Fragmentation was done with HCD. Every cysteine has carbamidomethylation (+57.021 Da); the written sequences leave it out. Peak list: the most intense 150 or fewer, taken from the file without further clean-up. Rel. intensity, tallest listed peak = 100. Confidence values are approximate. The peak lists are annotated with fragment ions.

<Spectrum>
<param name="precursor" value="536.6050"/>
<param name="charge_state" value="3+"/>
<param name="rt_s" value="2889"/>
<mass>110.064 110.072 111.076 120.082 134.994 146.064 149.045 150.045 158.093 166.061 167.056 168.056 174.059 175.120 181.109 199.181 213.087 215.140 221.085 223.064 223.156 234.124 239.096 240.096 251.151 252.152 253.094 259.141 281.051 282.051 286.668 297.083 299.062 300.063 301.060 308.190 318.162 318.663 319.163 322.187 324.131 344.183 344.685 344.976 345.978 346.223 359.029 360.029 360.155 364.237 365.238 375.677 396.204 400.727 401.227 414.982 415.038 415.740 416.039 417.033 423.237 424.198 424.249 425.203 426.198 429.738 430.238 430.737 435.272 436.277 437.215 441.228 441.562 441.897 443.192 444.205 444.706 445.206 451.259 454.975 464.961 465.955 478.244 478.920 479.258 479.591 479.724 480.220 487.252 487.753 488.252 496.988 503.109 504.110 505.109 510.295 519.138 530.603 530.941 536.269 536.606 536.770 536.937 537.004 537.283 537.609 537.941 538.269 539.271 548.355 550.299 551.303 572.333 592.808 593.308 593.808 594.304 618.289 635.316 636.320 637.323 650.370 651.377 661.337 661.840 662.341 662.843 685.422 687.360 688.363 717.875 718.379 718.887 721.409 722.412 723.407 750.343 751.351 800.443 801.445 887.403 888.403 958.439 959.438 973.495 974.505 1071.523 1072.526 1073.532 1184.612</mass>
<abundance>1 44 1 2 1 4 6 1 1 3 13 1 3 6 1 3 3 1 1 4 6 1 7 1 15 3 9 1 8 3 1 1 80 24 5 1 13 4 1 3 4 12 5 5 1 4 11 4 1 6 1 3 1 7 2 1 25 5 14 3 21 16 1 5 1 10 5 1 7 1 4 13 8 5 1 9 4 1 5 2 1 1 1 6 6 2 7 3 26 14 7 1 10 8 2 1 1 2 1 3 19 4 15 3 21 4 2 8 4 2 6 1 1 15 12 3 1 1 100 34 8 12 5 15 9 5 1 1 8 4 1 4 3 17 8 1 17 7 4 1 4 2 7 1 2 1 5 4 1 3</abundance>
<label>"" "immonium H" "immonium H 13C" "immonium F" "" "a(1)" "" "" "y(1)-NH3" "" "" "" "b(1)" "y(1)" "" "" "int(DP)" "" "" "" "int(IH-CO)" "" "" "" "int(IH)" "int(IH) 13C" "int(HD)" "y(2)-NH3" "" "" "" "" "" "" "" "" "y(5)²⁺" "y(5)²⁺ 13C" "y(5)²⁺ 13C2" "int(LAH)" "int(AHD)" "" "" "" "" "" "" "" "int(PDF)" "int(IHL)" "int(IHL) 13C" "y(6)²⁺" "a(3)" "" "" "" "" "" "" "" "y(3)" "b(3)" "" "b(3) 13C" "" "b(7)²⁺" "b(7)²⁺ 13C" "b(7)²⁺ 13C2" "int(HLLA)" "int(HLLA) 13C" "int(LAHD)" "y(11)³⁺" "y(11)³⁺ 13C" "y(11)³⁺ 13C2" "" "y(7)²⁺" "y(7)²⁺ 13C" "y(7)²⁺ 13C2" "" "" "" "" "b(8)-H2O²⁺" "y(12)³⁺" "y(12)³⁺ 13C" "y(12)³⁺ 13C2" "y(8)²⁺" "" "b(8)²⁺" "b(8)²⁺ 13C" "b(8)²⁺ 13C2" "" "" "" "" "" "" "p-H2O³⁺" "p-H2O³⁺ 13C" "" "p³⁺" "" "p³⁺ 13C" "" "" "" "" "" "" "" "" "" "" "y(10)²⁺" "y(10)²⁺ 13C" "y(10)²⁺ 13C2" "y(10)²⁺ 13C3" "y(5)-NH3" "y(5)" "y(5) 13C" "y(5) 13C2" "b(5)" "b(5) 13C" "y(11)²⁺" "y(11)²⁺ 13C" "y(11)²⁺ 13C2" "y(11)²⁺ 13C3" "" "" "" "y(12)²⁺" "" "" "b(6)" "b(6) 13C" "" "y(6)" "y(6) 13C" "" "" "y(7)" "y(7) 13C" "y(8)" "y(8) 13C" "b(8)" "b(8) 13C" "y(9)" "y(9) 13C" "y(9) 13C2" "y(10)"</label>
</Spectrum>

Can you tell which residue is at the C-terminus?
R (arginine).

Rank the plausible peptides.
[Acetyl]-MIHLLAHDPDFTR
Match confidence: confident